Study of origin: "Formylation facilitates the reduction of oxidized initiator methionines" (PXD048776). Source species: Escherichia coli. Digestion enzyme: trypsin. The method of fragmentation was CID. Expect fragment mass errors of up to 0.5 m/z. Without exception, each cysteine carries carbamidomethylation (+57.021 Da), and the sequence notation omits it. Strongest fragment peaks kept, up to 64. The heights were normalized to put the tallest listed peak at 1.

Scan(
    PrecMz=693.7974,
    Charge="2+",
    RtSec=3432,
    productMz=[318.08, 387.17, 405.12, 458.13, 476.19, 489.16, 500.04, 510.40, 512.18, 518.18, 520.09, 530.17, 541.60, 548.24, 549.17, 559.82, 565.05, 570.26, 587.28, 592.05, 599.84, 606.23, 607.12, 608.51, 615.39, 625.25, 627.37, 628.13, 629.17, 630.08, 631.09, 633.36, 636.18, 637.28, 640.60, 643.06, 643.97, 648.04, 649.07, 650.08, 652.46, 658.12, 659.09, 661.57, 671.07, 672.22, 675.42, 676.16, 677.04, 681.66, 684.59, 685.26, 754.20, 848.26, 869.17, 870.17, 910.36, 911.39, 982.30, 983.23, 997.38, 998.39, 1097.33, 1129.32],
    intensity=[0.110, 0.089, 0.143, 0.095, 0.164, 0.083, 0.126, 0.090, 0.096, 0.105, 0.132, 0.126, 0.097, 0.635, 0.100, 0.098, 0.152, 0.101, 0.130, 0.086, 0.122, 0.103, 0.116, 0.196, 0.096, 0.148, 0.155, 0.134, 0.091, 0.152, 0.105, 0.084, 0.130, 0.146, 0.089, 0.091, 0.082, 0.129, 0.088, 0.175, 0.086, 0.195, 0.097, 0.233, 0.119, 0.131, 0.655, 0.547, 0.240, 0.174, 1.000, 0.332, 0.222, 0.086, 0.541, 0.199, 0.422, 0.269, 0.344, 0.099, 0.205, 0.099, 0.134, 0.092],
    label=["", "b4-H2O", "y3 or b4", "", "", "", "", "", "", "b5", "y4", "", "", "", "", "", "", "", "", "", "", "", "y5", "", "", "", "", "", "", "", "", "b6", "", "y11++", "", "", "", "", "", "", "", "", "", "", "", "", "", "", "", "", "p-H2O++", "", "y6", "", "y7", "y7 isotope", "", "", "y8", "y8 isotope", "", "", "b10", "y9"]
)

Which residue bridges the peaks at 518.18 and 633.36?
The gap amounts to 115.18; the matching residue is aspartate (D) at residue mass 115.03.

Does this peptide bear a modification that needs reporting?
Yes. To be listed: oxidation on M7.

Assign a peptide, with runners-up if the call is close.
LGSFLDM[Oxidation]SDDDR - 0.99

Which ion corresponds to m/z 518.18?
Identity of m/z 518.18: b5 - the first 5 residues (LGSFL), charge 1+.

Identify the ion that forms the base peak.
The peak at m/z 684.59 comes from p-H2O++, that is, the whole peptide after loss of water.

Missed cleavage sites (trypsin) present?
Count: 0.

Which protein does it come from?
Oxidoreductase UcpA (ucpA, Q8XBJ4), residues 95 to 106.